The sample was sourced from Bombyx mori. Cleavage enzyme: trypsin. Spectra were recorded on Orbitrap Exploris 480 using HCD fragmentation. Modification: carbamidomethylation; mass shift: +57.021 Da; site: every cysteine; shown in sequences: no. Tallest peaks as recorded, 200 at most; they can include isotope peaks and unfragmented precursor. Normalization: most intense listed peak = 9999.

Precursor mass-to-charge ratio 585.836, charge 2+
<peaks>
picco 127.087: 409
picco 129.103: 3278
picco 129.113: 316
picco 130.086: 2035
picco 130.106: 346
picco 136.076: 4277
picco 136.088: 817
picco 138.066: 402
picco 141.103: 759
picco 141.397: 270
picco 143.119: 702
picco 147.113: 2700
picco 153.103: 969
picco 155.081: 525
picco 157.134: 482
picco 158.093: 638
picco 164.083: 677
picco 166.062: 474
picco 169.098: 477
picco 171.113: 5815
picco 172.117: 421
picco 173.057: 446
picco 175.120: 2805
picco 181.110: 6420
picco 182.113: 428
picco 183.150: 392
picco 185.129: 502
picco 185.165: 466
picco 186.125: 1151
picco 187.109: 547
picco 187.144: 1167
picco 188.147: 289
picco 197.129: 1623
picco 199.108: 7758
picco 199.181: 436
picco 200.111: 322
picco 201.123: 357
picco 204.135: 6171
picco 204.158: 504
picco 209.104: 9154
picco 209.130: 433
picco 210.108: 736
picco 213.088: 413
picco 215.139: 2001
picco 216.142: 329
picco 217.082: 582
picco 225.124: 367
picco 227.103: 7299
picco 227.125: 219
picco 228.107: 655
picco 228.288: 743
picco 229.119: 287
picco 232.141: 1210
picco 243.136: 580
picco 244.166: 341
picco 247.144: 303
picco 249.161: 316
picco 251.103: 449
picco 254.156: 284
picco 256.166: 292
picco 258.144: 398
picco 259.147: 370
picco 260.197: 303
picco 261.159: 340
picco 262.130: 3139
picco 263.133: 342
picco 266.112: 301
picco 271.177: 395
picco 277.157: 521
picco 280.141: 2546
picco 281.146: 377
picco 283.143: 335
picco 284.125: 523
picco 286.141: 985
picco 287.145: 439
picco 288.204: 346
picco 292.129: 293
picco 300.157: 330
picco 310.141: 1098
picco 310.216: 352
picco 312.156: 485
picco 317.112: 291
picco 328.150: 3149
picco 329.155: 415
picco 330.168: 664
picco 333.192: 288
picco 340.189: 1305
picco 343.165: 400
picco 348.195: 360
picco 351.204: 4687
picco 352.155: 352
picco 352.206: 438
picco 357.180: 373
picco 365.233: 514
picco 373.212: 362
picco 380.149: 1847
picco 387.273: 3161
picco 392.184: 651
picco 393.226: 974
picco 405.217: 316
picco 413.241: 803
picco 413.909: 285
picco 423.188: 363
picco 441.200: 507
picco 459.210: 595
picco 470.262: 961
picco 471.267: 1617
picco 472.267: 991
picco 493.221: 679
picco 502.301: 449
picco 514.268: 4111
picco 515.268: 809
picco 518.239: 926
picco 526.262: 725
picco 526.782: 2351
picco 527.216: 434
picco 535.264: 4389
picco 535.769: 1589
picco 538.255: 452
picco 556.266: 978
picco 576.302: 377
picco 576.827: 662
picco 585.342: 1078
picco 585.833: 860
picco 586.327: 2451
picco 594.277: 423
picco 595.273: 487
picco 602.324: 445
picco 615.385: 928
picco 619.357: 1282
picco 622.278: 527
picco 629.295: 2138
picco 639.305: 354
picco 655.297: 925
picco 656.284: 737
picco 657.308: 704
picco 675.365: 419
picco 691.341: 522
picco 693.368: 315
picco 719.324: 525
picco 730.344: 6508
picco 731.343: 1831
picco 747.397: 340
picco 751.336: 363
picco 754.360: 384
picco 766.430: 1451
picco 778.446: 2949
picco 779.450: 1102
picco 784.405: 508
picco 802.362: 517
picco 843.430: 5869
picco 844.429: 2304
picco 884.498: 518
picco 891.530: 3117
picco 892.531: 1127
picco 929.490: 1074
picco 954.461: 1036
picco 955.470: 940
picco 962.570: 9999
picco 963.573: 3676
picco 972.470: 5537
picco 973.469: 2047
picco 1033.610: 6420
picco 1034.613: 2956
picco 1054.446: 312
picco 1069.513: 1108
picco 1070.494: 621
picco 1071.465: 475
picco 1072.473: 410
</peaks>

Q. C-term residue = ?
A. Arginine (R).

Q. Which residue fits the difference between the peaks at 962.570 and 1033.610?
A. The two peaks differ by 71.040; this matches alanine (A), residue mass 71.037.

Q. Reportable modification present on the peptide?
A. No, none to report.

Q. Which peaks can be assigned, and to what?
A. 175.120 is y1 +R, 288.204 is y2 +L, 387.273 is y3 +V, 502.301 is y4 +D, 615.385 is y5 +L, 778.446 is y6 +Y, 891.530 is y7 +I, 962.570 is y8 +A, 1033.610 is y9 +A, 209.104 is b2 +HA, 280.141 is b3 +A, 393.226 is b4 +I, 784.405 is b7 +YLD, 158.093 is y1-NH3, 271.177 is y2-NH3, 262.130 is b3-H2O, 181.110 is a2, 365.233 is a4, 576.827 is p-H2O^2, 256.166 is int(AAI), 348.195 is int(AIY), 392.184 is int(YLD), 129.113 is immonium R, 136.076 is immonium Y, 182.113 is a2 M+1, 210.108 is b2 M+1, 263.133 is b3-H2O M+1, 281.146 is b3 M+1, 779.450 is y6 M+1, 892.531 is y7 M+1, 963.573 is y8 M+1, 1034.613 is y9 M+1

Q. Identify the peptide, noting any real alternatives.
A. HAAIYLDVLR
Confidence: 99%
Probable co-eluting peptide: TPEITDYFGK [z=2] - 147.113 is y1, 199.108 is b2, 204.135 is y2, 328.150 is b3, 351.204 is y3, 514.268 is y4, 629.295 is y5, 657.308 is b6, 730.344 is y6, 843.430 is y7, 972.470 is y8